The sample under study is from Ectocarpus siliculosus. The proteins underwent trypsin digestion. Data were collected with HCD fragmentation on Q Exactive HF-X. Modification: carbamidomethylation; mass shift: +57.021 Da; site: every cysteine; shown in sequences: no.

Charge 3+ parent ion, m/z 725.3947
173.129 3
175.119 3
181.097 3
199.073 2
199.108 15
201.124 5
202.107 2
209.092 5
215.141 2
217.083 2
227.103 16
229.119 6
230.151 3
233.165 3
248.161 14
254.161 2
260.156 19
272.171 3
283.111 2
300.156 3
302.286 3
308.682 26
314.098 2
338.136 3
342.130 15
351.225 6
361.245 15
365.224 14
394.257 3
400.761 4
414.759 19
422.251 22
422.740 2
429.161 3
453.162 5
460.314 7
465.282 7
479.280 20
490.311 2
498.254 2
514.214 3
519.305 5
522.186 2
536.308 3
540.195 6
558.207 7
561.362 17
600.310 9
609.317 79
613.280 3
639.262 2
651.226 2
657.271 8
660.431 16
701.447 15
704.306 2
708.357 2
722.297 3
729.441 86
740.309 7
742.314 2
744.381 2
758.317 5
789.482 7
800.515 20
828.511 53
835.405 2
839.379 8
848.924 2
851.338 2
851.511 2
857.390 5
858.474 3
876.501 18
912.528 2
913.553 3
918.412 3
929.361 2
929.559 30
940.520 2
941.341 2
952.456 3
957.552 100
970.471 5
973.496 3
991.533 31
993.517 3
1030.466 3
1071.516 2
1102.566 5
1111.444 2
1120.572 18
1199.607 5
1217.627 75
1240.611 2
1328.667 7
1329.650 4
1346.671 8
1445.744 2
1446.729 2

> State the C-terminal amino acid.
Lysine (K).

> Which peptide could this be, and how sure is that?
1) RPPAPPLVEPEDSEVTVLTK (99%)

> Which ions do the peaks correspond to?
173.129  VT-CO internal
199.073  SE-H2O internal
199.108  EP-CO internal
201.124  VT internal
209.092  EP-H2O internal
215.141  LT internal
217.083  SE internal
227.103  EP internal
229.119  VE internal
230.151  y2-H2O+
248.161  y2+
254.161  b2+
260.156  b5++
308.682  b6++
342.130  PED internal
361.245  y3+
365.224  b7++
394.257  a4+
414.759  b8++
422.251  b4+
429.161  PEDS internal
460.314  y4+
479.280  b9++
519.305  b5+
536.308  PPLVE internal
558.207  PEDSE internal
561.362  y5+
600.310  y11-H2O++
609.317  y11++
657.271  PEDSEV internal
660.431  y6+
701.447  a7+
729.441  b7+
800.515  a8+
828.511  b8+
848.924  b16-H2O++
876.501  y8+
929.559  a9+
940.520  b9-NH3+
957.552  b9+
991.533  y9+
1102.566  y10-H2O+
1120.572  y10+
1199.607  y11-H2O+
1217.627  y11+
1328.667  y12-H2O+
1329.650  y12-NH3+
1346.671  y12+
1445.744  y13+

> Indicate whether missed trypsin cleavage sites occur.
None.

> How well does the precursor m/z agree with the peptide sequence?
The deviation from the calculated m/z of 725.3950 is -0.4 ppm.

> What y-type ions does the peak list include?
y2, y3, y4, y5, y6, y8, y9, y10, y11, y12 and y13.

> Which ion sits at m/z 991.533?
The peak at m/z 991.533 is y9+: the last 9 residues (DSEVTVLTK), charge 1+.